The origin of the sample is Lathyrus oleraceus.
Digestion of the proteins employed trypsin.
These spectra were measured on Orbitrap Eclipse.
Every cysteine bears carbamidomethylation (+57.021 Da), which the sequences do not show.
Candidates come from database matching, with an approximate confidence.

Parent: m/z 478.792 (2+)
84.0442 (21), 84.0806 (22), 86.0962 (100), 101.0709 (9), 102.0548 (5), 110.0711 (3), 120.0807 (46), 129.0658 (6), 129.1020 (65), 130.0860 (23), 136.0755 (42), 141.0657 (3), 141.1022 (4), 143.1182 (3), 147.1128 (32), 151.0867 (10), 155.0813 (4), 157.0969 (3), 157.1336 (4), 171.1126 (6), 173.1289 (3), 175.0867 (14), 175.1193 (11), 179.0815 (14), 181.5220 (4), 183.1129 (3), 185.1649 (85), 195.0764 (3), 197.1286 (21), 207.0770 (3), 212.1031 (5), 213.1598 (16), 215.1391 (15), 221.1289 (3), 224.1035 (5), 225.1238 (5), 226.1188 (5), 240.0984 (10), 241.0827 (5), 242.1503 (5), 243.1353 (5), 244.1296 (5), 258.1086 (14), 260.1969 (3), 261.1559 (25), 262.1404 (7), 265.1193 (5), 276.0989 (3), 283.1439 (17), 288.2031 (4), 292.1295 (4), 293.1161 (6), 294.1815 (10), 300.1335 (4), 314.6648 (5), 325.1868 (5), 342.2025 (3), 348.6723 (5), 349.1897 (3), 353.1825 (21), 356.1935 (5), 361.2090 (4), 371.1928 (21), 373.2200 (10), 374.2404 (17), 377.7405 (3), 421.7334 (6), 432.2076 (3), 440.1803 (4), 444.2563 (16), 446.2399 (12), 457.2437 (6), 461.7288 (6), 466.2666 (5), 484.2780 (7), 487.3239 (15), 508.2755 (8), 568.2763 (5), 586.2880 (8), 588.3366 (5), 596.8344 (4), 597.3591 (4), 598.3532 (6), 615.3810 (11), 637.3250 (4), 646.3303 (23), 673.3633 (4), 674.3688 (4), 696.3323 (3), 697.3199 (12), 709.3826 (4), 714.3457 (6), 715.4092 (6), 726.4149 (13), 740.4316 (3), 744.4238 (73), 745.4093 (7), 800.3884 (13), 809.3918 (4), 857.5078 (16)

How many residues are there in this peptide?
The peptide has 8 residues.

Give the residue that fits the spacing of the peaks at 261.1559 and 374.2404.
The interval measures 113.0845 and matches leucine or isoleucine (L/I), residue mass 113.0841.

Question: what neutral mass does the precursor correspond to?
Take the m/z, subtract 1.00728, multiply what remains by 2, and you get 955.569 Da.

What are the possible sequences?
VIEQLLNK
Probability correct: 99%

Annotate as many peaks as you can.
84.0442 = E-H2O immonium, 84.0806 = K-NH3 immonium, 86.0962 = L/I immonium, 101.0709 = Q immonium, 102.0548 = E immonium, 129.1020 = y1-H2O, 130.0860 = y1-NH3, 147.1128 = y1, 185.1649 = a2, 213.1598 = b2, 244.1296 = y2-NH3, 261.1559 = y2, 342.2025 = b3, 374.2404 = y3, 484.2780 = internal-IEQL, 487.3239 = y4, 598.3532 = y5-NH3, 615.3810 = y5, 726.4149 = y6-H2O, 744.4238 = y6, 857.5078 = y7
Likely co-fragmented peptide: ELQEYFK/2 at m/z 478.74, with 243.1353 = b2, 294.1815 = y2, 371.1928 = b3, 457.2437 = y3, 586.2880 = y4, 714.3457 = y5